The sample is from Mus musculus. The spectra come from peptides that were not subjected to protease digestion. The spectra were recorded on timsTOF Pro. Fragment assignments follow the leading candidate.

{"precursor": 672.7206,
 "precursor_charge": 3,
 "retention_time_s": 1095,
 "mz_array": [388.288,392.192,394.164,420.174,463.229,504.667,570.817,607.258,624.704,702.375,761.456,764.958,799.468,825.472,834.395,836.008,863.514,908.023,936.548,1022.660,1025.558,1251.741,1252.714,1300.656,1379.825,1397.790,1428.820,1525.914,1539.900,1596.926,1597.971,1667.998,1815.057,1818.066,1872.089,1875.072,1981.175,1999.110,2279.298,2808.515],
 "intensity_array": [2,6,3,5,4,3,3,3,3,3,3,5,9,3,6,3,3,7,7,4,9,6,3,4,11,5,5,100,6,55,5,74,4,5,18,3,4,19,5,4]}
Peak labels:
* 388.288 = y3
* 1525.914 = y12
* 1667.998 = y14
* 1815.057 = y15
* 908.023 = y15^2
* 1872.089 = y16
* 936.548 = y16^2
* 624.704 = y16^3
* 392.192 = int. PFF
* 463.229 = int. APFF
Leading candidate: GSGFAAPFFIVRHQLLKK (90%)
Elemental formula: C97H150N26O21
Precursor mass error: -3.4 ppm
Intensity explained: 52%
Taxon: Mus musculus
Precursor neutral mass: 2015.140 Da